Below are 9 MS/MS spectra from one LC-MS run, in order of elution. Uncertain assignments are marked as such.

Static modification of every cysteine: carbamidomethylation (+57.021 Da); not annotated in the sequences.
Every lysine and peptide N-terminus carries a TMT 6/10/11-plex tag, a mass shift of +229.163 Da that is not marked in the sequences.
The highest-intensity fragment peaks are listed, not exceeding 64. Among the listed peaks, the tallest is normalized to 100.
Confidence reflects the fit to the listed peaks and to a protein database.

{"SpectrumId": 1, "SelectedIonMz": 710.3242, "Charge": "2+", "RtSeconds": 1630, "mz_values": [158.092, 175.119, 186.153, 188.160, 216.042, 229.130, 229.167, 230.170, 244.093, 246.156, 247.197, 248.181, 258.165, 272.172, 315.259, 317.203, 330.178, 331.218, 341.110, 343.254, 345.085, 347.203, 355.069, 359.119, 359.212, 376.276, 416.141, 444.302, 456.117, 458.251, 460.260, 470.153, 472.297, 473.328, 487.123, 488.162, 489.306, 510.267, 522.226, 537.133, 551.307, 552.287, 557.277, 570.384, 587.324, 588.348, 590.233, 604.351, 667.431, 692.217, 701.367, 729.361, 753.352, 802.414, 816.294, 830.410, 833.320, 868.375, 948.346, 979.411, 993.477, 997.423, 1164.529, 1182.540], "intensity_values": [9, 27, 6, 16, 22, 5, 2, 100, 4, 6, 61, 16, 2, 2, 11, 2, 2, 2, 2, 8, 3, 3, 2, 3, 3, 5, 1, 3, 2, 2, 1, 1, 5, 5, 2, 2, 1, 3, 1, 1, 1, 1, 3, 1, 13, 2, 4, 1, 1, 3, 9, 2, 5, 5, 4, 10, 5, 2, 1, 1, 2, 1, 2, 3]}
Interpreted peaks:
175.119 y1 +R
246.156 y2 +A
347.203 y3 +T
590.233 y4 +Y[+79.9663]
833.320 y6 +NE
948.346 y7 +D
343.254 b1 +I
472.297 b2 +E
587.324 b3 +D
701.367 b4 +N
830.410 b5 +E
158.092 y1-NH3
229.130 y2-NH3
330.178 y3-NH3
816.294 y6-NH3
315.259 a1
444.302 a2
802.414 a5
341.110 int EDN-H2O
359.119 int EDN
487.123 int NEY[+79.9663]
488.162 int EDNE
216.042 imm(Y(ph))
230.170 tag ion
Candidate sequences: {"IEDNEY[+79.9663]TAR": "95%"}
Theoretical neutral mass: 1418.6282 Da
Precursor mass error: +4.0 ppm
Backbone bonds with an ion: 8 of 8
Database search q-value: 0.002

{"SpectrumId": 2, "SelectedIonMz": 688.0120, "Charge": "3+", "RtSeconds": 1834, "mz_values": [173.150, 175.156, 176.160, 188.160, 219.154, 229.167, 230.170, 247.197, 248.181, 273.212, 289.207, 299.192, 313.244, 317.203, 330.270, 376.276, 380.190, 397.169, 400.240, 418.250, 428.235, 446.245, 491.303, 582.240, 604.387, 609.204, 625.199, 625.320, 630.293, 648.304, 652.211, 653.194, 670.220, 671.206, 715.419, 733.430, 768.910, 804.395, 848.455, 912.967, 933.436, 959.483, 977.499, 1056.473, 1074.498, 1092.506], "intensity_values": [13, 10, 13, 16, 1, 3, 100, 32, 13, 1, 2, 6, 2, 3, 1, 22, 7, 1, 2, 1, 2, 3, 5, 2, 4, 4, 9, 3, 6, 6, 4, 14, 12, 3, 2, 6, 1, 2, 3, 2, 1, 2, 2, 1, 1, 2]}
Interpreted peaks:
376.276 y1 +K
491.303 y2 +D
604.387 y3 +L
733.430 y4 +E
848.455 y5 +D
977.499 y6 +E
317.203 b1 +S
446.245 b2 +E
715.419 y4-H2O
959.483 y6-H2O
428.235 b2-H2O
630.293 b4-H3PO4
289.207 a1
418.250 a2
230.170 tag ion
Candidate sequences: {"SES[+79.9663]DKEDELDK": "60%", "S[+79.9663]ESDKEDELDK": "40%"}
Positional isomers that this scan does not fully resolve.

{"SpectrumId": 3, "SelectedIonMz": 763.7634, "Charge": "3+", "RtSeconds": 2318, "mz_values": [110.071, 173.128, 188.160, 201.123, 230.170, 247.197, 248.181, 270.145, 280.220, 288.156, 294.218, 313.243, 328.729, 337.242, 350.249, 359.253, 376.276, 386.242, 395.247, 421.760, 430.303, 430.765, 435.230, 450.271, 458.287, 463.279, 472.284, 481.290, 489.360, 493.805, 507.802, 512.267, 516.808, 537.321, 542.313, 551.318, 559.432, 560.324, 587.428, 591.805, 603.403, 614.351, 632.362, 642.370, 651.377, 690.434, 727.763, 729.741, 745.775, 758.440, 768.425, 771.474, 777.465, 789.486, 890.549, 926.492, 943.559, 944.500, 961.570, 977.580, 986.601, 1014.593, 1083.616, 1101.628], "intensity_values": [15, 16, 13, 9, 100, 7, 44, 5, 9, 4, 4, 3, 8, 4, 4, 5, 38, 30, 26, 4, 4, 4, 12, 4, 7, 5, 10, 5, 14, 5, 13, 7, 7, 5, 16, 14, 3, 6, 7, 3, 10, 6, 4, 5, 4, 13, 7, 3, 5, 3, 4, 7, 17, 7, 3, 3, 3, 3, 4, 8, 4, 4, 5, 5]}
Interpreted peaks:
376.276 y1 +K
489.360 y2 +L
603.403 y3 +N
690.434 y4 +S
777.465 y5 +S
890.549 y6 +L
977.580 y7 +S
587.428 b1 +K
294.218 b1 2+
789.486 b3 +SD
395.247 b3 2+
430.765 b4 2+ +A
961.570 b5 +T
481.290 b5 2+
516.808 b6 2+ +A
359.253 y1-NH3
537.321 y8-NH3 2+
328.729 b2-H2O 2+
771.474 b3-H2O
386.242 b3-H2O 2+
421.760 b4-H2O 2+
943.559 b5-H2O
472.284 b5-H2O 2+
1014.593 b6-H2O
507.802 b6-H2O 2+
1101.628 b7-H3PO4
551.318 b7-H3PO4 2+
651.377 b9-H3PO4 2+
559.432 a1
173.128 int IS-CO
201.123 int IS
270.145 int SLS-H2O
288.156 int SLS
230.170 tag ion
Candidate sequences: {"KSDATAS[+79.9663]ISLSSNLK": "60%", "KS[+79.9663]DATASISLSSNLK": "30%"}
Positional isomers that this scan does not fully resolve.

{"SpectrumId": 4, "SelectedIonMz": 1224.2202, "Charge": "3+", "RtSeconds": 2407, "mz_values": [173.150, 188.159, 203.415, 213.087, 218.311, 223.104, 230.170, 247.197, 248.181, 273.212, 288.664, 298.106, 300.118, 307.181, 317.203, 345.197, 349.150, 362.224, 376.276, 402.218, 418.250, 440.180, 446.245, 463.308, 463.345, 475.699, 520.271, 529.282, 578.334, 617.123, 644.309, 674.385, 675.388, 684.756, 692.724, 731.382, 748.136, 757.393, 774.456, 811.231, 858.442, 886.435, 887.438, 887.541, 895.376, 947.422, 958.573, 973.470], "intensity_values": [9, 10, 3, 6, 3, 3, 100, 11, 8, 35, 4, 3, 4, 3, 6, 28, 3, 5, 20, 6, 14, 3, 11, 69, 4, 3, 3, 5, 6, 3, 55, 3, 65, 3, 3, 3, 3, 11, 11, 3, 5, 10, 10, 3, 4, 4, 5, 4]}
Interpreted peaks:
376.276 y1 +K
463.308 y2 +S
578.334 y3 +D
675.388 y4 +P
774.456 y5 +V
887.541 y6 +L
958.573 y7 +A
345.197 b1 +D
446.245 b2 +T
529.282 b3-CH4SO
644.309 b4-CH4SO
757.393 b5-CH4SO
886.435 b6-CH4SO
317.203 a1
418.250 a2
300.118 int PDS
731.382 int EKED
230.170 tag ion
887.438 b6-CH4SO iso1
Candidate sequences: {"DTM[+15.9949]DLES[+79.9663]SSSEEEKEDDDDALVPDSK with an M+1 precursor": "35%", "DTM[+15.9949]DLESS[+79.9663]SSEEEKEDDDDALVPDSK with an M+1 precursor": "20%", "DTM[+15.9949]DLESSS[+79.9663]SEEEKEDDDDALVPDSK with an M+1 precursor": "15%", "DTM[+15.9949]DLESSSS[+79.9663]EEEKEDDDDALVPDSK with an M+1 precursor": "15%"}
Positional isomers that this scan does not fully resolve.

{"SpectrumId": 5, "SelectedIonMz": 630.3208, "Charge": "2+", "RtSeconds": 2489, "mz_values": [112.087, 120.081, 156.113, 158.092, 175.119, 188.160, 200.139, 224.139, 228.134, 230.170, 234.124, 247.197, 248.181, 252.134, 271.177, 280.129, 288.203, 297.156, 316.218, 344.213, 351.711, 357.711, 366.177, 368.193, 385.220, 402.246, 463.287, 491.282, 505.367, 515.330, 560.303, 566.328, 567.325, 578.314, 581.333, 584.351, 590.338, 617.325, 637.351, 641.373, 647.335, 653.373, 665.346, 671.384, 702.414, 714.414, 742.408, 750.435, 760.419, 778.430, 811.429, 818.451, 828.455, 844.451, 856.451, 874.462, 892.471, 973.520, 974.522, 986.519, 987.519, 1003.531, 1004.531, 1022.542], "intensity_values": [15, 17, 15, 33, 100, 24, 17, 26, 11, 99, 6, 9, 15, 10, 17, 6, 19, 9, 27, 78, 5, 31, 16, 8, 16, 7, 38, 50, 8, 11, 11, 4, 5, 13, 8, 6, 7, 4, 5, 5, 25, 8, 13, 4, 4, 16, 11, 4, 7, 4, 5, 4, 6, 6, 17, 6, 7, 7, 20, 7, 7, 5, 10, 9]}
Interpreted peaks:
175.119 y1 +R
288.203 y2 +L
402.246 y3 +N
515.330 y4 +L
344.213 b1 +N
491.282 b2 +F
578.314 b3 +S
158.092 y1-NH3
271.177 y2-NH3
385.220 y3-NH3
584.351 y5-H3PO4
671.384 y6-H3PO4
818.451 y7-H3PO4
560.303 b3-H2O
647.335 b4-H3PO4
760.419 b5-H3PO4
874.462 b6-H3PO4
316.218 a1
463.287 a2
581.333 prec-H3PO4 2+
200.139 int LN-CO
228.134 int LN
112.087 imm(R-NH3)
120.081 imm(F)
230.170 tag ion
Candidate sequences: {"NFSS[+79.9663]LNLR": "98%"}
Theoretical neutral mass: 1258.6274 Da
Precursor mass error: -0.3 ppm
Backbone bonds with an ion: 7 of 7
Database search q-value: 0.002

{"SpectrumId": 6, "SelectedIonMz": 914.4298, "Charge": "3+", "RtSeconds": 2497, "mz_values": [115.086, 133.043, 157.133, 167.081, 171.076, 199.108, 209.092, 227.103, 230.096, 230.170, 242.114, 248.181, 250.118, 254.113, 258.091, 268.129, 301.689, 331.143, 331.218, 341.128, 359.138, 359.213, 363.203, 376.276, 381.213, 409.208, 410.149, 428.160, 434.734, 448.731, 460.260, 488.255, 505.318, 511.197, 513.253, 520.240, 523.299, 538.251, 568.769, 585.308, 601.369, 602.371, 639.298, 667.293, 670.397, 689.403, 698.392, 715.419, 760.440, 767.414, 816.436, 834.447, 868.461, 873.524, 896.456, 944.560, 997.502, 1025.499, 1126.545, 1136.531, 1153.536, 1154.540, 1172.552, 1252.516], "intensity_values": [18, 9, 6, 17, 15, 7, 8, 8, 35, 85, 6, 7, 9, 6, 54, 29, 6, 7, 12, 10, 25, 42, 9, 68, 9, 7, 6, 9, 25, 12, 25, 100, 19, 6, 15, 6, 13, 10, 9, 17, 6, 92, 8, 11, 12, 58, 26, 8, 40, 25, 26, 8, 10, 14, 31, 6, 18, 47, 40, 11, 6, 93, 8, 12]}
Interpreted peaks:
376.276 y1 +K
1025.499 y6
513.253 y6 2+
359.213 b1 +E
488.255 b2 +E
585.308 b3 +P
698.392 b4 +L
767.414 b5-H3PO4
331.218 a1
460.260 a2
670.397 a4
133.043 imm(C(cam))
230.170 tag ion
Candidate sequences: {"EEPLS[+79.9663]QITAYCNSCWDTK with an M+1 precursor": "20%", "EEPLSQIT[+79.9663]AYCNSCWDTK with an M+1 precursor": "5%", "something unlisted": "75%"}
Positional isomers that this scan does not fully resolve.

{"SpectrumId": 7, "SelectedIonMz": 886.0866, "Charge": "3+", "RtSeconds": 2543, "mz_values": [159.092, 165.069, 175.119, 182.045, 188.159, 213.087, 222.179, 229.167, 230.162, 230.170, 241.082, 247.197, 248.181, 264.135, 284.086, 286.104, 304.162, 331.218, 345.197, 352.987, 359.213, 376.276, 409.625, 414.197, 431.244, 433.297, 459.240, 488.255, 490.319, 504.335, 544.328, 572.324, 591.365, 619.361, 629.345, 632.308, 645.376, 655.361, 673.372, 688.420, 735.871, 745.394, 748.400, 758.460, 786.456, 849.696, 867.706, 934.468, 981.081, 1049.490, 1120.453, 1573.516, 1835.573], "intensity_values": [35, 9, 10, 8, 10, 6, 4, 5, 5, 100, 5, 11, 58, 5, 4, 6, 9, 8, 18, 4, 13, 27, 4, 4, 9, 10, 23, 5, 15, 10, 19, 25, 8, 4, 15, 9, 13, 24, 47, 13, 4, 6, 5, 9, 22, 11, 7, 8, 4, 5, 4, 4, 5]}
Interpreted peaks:
376.276 y1 +K
490.319 y2 +N
619.361 y3 +Q[+0.9840]
748.400 y4 +E
934.468 y6 +GE
1049.490 y7 +D
345.197 b1 +D
459.240 b2 +N
572.324 b3 +L
673.372 b4 +T
786.456 b5 +L
655.361 b4-H2O
431.244 a2
544.328 a3
645.376 a4
758.460 a5
159.092 imm(W)
230.170 tag ion
Candidate sequences: {"DNLTLWTSDM[+15.9949]QGDGEEQ[+0.9840]NK": "98%"}
Theoretical neutral mass: 2655.2376 Da
Precursor mass error: +0.1 ppm
Backbone bonds with an ion: 11 of 18

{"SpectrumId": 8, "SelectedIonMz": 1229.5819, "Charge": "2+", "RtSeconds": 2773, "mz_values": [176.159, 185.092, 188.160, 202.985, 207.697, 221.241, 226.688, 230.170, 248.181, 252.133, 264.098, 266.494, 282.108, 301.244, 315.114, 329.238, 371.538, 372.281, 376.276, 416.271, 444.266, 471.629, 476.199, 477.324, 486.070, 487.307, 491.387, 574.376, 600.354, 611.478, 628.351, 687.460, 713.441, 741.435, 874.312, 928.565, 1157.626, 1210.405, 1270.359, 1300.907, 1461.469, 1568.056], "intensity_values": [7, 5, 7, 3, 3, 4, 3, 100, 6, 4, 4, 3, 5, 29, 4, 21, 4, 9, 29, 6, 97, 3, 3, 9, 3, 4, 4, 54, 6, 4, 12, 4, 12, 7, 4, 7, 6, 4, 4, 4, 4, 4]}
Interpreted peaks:
376.276 y1 +K
477.324 y2 +T
574.376 y3 +P
687.460 y4 +L
928.565 y7 +GPS
329.238 b1 +V
444.266 b2 +D
628.351 b4 +PS
741.435 b5 +L
301.244 a1
416.271 a2
600.354 a4
713.441 a5
185.092 int PS
230.170 tag ion
Candidate sequences: {"VDPSLM[+15.9949]EDS[+79.9663]DDGPSLPTK with an M+1 precursor": "95%"}
Theoretical neutral mass: 2456.1435 Da
Backbone bonds with an ion: 9 of 17
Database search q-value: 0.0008

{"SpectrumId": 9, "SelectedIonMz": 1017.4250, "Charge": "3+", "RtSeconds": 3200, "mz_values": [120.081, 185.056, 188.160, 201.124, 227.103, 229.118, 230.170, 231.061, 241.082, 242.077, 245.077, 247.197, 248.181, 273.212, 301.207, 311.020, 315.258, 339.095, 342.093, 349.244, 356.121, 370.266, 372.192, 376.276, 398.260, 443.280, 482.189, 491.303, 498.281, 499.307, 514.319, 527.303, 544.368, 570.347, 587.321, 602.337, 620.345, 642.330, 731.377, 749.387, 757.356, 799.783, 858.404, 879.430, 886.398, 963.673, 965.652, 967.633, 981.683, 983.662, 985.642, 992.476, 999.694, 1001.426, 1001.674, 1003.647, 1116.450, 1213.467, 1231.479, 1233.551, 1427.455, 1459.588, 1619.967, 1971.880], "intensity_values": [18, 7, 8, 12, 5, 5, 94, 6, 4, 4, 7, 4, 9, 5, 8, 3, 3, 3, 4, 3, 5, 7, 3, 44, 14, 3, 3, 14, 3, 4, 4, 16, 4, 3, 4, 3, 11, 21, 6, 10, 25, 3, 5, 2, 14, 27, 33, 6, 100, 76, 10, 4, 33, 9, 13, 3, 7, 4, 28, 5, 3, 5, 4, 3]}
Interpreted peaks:
376.276 y1 +K
491.303 y2 +D
620.345 y3 +E
749.387 y4 +E
992.476 y6 +NE
398.260 b2 +PA
527.303 b3 +E
642.330 b4 +D
757.356 b5 +D
886.398 b6 +E
1001.426 b7 +D
1116.450 b8 +D
1231.479 b9 +D
1459.588 b11 +ID
602.337 y3-H2O
731.377 y4-H2O
1233.551 y9-H3PO4
1213.467 b9-H2O
370.266 a2
499.307 a3
858.404 a6
120.081 imm(F)
230.170 tag ion
Candidate sequences: {"PAEDDEDDDIDLFGS[+79.9663]DNEEEDK": "99%"}
Theoretical neutral mass: 3049.2491 Da
Precursor mass error: +1.3 ppm
Backbone bonds with an ion: 14 of 21
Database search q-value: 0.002

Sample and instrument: Organism of origin: Homo sapiens. Recorded for this sample: strain: SGBS; material: preadipocyte cells; extract: TiO2-enriched phosphopeptides; multiplexed conditions: control and GPR146 knockdown, 3 replicates each. Protein digestion was performed with trypsin. The measurements used Orbitrap Fusion Lumos as the mass spectrometer and HCD for fragmentation.